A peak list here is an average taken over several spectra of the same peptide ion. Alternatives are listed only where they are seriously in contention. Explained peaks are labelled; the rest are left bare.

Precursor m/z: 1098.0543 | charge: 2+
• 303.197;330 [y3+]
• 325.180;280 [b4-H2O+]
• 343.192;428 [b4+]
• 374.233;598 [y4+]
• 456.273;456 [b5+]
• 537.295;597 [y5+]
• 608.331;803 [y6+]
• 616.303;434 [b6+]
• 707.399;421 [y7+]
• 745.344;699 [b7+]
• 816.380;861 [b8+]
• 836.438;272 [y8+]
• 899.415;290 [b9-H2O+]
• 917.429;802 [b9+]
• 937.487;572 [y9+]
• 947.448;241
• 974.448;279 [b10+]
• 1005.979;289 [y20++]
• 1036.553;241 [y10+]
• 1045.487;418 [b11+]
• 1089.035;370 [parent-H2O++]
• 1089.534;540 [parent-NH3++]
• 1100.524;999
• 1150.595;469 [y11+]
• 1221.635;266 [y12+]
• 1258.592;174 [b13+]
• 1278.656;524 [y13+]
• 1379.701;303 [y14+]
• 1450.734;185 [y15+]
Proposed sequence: AISALC[+57.0215]EATGANVTEVAYAVGK
Confidence: very high
Chemical formula: C94H155N25O33S; Calculated mass: 2194.0940 Da; Share of listed intensity explained: 91%; Order not fixed by the main ion series: A1-I2, S3-A4, V20-K22

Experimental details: Taxon: Zea mays. MS2 fragmentation method: CID.